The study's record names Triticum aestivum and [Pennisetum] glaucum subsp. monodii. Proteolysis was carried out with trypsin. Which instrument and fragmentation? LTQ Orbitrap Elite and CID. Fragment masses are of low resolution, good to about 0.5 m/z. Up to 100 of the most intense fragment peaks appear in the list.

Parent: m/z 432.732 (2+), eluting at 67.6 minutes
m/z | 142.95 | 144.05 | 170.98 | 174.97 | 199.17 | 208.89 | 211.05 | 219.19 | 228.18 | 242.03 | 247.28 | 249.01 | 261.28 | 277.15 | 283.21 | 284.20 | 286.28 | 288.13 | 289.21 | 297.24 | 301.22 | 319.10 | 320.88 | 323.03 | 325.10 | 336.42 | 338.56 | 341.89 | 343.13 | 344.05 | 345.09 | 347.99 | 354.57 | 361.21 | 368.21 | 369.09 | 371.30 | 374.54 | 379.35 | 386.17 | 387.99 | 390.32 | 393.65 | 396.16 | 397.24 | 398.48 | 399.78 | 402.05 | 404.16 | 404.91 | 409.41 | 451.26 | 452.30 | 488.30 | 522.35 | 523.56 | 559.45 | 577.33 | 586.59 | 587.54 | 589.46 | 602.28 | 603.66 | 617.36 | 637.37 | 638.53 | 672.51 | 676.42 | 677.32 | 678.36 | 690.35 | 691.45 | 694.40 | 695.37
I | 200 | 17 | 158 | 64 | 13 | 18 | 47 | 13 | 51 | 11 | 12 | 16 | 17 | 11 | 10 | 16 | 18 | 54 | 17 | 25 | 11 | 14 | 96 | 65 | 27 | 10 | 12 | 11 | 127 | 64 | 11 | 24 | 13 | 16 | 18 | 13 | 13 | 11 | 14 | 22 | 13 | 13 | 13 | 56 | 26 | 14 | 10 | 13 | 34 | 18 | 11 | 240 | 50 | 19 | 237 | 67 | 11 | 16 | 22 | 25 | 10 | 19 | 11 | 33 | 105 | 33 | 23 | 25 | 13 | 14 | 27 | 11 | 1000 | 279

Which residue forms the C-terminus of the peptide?
R (arginine).

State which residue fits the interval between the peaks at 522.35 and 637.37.
The residue mass of aspartate (D) is 115.03, which matches the gap of 115.02.

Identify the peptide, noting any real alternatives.
#1 GLGDAYLR, probability 99%

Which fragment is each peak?
170.98: b2 | 228.18: b3 | 288.13: y2 | 325.10: b4-H2O | 343.13: b4 | 386.17: a5 | 396.16: b5-H2O | 451.26: y3 | 452.30: y3 M+1 | 522.35: y4 | 637.37: y5 | 638.53: y5 M+1 | 676.42: y6-H2O | 690.35: b7 | 691.45: b7 M+1 | 694.40: y6 | 695.37: y6 M+1

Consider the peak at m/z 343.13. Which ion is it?
The peak at m/z 343.13 belongs to b4, i.e. the first 4 residues (GLGD), charge 1+.

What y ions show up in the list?
y2, y3, y4, y5 and y6.

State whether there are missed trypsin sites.
No missed sites.